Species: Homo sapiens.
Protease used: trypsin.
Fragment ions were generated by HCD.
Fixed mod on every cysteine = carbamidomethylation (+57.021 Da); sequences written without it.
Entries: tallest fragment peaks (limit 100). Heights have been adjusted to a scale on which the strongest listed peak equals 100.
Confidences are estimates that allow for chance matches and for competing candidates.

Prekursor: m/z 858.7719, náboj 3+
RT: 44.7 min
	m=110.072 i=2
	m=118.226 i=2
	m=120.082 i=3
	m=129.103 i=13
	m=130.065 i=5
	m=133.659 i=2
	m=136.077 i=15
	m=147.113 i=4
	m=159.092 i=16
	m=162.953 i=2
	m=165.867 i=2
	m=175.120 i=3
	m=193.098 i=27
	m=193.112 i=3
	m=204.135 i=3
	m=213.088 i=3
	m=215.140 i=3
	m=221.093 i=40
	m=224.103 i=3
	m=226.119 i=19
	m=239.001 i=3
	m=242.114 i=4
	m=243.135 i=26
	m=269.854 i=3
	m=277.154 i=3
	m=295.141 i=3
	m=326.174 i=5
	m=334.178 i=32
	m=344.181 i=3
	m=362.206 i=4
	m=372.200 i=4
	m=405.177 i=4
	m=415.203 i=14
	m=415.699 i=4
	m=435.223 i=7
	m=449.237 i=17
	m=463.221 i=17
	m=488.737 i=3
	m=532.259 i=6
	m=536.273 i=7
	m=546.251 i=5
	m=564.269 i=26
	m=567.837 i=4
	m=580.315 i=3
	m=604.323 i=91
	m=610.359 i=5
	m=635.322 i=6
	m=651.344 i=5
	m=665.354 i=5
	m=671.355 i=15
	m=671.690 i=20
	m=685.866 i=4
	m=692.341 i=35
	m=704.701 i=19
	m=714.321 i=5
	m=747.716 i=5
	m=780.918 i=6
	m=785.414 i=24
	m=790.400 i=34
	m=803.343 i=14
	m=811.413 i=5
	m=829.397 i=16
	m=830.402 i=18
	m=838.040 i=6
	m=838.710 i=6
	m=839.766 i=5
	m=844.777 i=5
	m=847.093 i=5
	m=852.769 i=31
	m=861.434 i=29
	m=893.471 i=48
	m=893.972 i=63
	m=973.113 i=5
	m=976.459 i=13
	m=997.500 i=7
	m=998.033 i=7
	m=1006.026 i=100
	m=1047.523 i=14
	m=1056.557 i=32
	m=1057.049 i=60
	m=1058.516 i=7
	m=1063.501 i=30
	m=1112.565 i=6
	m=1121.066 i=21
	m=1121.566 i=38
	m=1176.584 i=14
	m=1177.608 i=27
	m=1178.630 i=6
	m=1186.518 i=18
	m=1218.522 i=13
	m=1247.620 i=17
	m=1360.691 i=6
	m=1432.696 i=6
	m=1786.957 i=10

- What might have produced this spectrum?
  GYLETPQPEKALALSFHGWSGTGK
Estimated confidence: very strong
Runners-up: nothing close

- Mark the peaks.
  - 110.07: imm(H)
- 120.08: imm(F)
- 129.10: y(1)-H2O
- 136.08: imm(Y)
- 147.11: y(1)
- 159.09: imm(W)
- 193.10: a(2)
- 204.14: y(2)
- 215.14: LE-CO internal
- 221.09: b(2)
- 226.12: PQ internal
- 243.14: LE internal
- 277.15: YL internal
- 326.17: LET-H2O internal
- 334.18: b(3)
- 344.18: LET internal
- 362.21: y(4)
- 415.20: y(8)²⁺
- 435.22: a(4)
- 449.24: y(5)
- 463.22: b(4)
- 488.74: y(9)²⁺
- 532.26: y(10)²⁺
- 536.27: a(5)
- 564.27: b(5)
- 580.32: PQPEK internal
- 610.36: PEKALA internal
- 635.32: y(6)
- 651.34: PQPEKA internal
- 692.34: y(7)
- 747.72: y(21)³⁺
- 785.41: y(22)³⁺
- 829.40: y(8)
- 830.40: y(8) iso1
- 839.77: y(23)³⁺
- 852.77: prec-H2O³⁺
- 893.47: y(17)²⁺
- 893.97: y(17)²⁺ iso1
- 976.46: y(9)
- 1006.03: y(19)²⁺
- 1056.56: y(20)²⁺
- 1063.50: y(10)
- 1112.57: y(21)-NH3²⁺
- 1121.07: y(21)²⁺
- 1121.57: y(21)²⁺ iso1
- 1176.58: y(11)
- 1177.61: y(22)²⁺
- 1247.62: y(12)